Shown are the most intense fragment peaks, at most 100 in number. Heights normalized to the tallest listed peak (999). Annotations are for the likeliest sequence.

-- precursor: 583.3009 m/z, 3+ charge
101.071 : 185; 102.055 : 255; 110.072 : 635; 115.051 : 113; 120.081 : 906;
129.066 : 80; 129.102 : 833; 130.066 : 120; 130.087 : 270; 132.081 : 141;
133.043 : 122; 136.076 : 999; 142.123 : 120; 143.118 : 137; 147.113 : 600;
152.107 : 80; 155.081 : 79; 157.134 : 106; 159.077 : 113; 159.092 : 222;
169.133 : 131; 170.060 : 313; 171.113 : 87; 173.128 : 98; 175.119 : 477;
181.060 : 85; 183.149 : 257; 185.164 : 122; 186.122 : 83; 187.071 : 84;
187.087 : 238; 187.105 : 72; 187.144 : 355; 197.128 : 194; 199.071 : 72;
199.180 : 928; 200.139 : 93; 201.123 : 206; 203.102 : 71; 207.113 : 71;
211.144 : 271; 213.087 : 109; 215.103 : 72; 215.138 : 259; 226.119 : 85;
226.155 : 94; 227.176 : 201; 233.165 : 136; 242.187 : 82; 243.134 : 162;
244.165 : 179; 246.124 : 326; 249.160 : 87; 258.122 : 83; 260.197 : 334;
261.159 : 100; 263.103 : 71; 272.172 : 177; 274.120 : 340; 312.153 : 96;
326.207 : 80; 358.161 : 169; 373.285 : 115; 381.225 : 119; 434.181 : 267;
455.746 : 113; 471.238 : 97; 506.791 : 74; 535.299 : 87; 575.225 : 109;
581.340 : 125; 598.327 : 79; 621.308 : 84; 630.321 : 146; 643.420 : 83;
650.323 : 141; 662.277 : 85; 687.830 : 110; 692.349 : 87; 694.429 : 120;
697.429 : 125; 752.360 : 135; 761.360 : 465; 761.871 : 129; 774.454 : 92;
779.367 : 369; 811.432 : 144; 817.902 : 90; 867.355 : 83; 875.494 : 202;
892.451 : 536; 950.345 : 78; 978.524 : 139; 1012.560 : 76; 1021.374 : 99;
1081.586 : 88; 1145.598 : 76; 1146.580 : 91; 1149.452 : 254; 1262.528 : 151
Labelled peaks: imm(Q) 101.071, imm(H) 110.072, imm(F) 120.081, y1-H2O 129.102, y1-NH3 130.087, imm(C(cam)) 133.043, y1 147.113, y3^2+ 187.144, a2 199.180, b2 227.176, y2-H2O 242.187, y2 260.197, internal-MAA 274.120, y3 373.285, y9^2+ 506.791, y11-H2O^2+ 621.308, y11^2+ 630.321, y6 643.420, y12^2+ 687.830, y13-H2O^2+ 752.360, y13^2+ 761.360, y7 774.454, y14^2+ 817.902, y8 875.494, y9 1012.560, y10-H2O 1081.586
Peptide matches:
1. IIFDC[Carbamidomethyl]SHTMAAQILK | confident
Chemical formula: C77H126N20O22S2
Precursor mass error: +0.7 ppm
Share of listed intensity explained: 39%
Measured neutral mass: 1746.881 Da
Residues whose order the peaks leave open: C5-S6, A10-Q12

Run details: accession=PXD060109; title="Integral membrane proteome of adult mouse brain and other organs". The sample under study is from Mus musculus. The peptides come from proteins digested with trypsin.